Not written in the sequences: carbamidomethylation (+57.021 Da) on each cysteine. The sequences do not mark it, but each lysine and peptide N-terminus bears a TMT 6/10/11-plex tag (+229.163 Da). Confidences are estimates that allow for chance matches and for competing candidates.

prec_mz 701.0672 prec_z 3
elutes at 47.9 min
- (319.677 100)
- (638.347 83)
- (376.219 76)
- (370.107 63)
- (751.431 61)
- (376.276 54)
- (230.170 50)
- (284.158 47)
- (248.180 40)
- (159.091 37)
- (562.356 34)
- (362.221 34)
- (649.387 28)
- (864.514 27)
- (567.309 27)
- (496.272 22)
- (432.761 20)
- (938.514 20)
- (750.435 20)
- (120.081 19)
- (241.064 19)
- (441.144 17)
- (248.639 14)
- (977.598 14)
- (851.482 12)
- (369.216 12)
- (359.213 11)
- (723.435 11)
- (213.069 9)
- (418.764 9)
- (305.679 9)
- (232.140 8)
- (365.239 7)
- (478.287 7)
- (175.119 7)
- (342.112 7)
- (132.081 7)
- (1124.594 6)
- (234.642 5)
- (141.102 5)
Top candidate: EHAAIILWSTTSWK [very strong]
PTMs: only the fixed ones; Monoisotopic mass: 2100.1774 Da; Cleavages seen: 13 of 13; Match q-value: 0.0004; Protein match: Elongator complex protein 2 (Elp2, Q496Z0); Protein positions: 590-603; Taxon: Rattus norvegicus; Neutral mass: 2100.180 Da; Stretches of unproven order: none
Peak labels: W immonium (159.09), cleaved tag (230.17), b2 2+ (248.64), b3 2+ (284.16), b4 2+ (319.68), b1 (359.21), b5 2+ (376.22), y1 (376.28), b6 2+ (432.76), b2 (496.27), y2 (562.36), b3 (567.31), b4 (638.35), y3 (649.39), a5 (723.44), y4 (750.44), b5 (751.43), y5 (851.48), b6 (864.51), y6 (938.51), b7 (977.60), y7 (1124.59)

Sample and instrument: organism=Rattus norvegicus. Recorded for this sample: material: whole brain. enzyme=trypsin. Fragment spectra were generated by HCD and measured on Orbitrap Fusion.